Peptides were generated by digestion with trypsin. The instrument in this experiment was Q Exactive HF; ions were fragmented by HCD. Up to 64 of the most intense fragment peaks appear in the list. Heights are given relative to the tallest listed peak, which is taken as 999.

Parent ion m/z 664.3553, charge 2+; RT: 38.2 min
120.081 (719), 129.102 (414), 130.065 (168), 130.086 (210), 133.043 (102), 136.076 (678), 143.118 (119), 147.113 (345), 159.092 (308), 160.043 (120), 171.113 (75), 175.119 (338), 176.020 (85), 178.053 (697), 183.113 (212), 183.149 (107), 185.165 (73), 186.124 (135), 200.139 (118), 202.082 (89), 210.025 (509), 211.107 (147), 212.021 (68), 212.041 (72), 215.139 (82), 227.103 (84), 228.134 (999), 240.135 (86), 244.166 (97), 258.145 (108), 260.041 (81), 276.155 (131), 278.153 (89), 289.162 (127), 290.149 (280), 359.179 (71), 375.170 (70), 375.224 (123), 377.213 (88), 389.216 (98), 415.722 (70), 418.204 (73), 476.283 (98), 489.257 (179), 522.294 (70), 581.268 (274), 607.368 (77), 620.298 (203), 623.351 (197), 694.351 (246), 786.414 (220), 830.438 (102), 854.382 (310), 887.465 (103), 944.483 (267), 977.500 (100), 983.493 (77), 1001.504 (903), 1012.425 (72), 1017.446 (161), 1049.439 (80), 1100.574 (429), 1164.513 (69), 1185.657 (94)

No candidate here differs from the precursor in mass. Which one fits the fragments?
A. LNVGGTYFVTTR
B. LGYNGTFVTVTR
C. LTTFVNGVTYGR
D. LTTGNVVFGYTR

Selected: A, LNVGGTYFVTTR. How many b and y ions does each candidate match? 10 for A, 3 for B, 2 for C and 2 for D.

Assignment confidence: near certain
Peak identities:
175.119 → y1
377.213 → y3
476.283 → y4
623.351 → y5
786.414 → y6
887.465 → y7
944.483 → y8
1001.504 → y9
1100.574 → y10
228.134 → b2
983.493 → y9-H2O
211.107 → b2-NH3
200.139 → a2
120.081 → imm. F
136.076 → imm. Y
Apparently also in the isolation window: LTHHMPLFYC(cam)LYENR [z=3] - b2 215.139, y2 289.162, y3 418.204, b4 489.257, y4 581.268, b5 620.298, y5 694.351, b7 830.438, y6 854.382, b8 977.500, y7 1017.446, y8 1164.513